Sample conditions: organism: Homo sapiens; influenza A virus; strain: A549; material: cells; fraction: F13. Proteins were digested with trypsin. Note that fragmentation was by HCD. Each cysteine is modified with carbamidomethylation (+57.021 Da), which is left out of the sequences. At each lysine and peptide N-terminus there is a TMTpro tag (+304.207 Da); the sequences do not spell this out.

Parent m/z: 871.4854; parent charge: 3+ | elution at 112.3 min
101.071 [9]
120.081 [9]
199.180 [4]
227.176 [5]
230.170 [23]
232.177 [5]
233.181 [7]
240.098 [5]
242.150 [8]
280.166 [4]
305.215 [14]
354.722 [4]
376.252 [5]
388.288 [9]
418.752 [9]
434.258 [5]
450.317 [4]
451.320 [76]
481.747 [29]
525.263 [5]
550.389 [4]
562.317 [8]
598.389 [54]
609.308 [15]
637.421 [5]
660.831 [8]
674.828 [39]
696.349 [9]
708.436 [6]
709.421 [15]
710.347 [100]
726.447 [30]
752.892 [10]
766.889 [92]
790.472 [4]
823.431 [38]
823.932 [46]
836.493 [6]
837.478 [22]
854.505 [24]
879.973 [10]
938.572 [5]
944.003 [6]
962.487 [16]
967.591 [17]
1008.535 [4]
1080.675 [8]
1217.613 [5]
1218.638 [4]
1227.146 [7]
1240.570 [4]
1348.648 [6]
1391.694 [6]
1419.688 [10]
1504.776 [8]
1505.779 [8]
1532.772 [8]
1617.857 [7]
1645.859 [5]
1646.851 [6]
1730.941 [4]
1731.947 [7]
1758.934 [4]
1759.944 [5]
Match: AADREDSPAMALLLQQFK
Posterior probability: 0.99
Modifications: only the fixed ones | Matched intensity: 85% | Backbone bonds with an ion: 13 of 17 | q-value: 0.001 | Specificity: one end was not made by the enzyme | Stretches of unproven order: A2-D3, R4-D6, P8-A9
Peaks accounted for: immonium Q at 101.071; immonium F at 120.081; internal LL-CO at 199.180; internal LL at 227.176; internal LQ at 242.150; cleaved tag at 305.215; b1+ at 376.252; y1+ at 451.320; b6++ at 481.747; b7++ at 525.263; b3+ at 562.317; y2+ at 598.389; b9++ at 609.308; b10++ at 674.828; y3-H2O+ at 708.436; y3-NH3+ at 709.421; b11++ at 710.347; y3+ at 726.447; b12++ at 766.889; b13++ at 823.431; b13++ M+1 at 823.932; y4-H2O+ at 836.493; y4-NH3+ at 837.478; y4+ at 854.505; b14++ at 879.973; b15++ at 944.003; b6+ at 962.487; y5+ at 967.591; y6+ at 1080.675; b9+ at 1217.613; b10+ at 1348.648; a11+ at 1391.694; b11+ at 1419.688; a12+ at 1504.776; a12+ M+1 at 1505.779; b12+ at 1532.772; a13+ at 1617.857; b13+ at 1645.859; b13+ M+1 at 1646.851; a14+ at 1730.941; a14+ M+1 at 1731.947; b14+ at 1758.934; b14+ M+1 at 1759.944